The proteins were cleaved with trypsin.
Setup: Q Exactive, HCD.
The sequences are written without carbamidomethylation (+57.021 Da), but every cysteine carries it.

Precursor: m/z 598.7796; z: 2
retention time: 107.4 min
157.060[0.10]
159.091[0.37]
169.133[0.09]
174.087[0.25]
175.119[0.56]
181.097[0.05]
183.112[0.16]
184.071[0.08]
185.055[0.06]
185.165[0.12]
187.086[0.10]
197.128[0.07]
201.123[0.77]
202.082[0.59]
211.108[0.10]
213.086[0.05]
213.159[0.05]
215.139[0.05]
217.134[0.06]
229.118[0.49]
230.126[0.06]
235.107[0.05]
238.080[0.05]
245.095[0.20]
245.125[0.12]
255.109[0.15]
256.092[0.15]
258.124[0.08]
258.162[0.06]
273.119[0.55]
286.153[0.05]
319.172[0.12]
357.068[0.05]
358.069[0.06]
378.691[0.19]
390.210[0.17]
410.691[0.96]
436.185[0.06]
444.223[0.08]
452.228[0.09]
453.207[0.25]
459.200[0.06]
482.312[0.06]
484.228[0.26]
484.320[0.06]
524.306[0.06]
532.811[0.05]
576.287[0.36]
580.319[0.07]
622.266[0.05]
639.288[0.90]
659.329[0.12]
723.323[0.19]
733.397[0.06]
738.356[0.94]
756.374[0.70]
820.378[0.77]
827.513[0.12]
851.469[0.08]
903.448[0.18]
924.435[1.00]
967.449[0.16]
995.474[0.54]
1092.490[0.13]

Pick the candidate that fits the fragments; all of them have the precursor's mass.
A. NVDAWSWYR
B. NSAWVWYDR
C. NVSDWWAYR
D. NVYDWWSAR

B, that is, NSAWVWYDR.

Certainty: firm, 99%
Matched peaks: {"y1": 175.119, "y3": 453.207, "y4": 639.288, "y5": 738.356, "y6": 924.435, "y7": 995.474, "b2": 202.082, "b3": 273.119, "b4": 459.200, "y3-17": 436.185, "y4-17": 622.266, "b2-18": 184.071, "b2-17": 185.055, "b3-18": 255.109, "b3-17": 256.092, "a2": 174.087, "a3": 245.125, "internal AW": 258.124, "internal WV-28": 258.162, "internal WV": 286.153, "internal SAWV": 444.223, "W immonium": 159.091}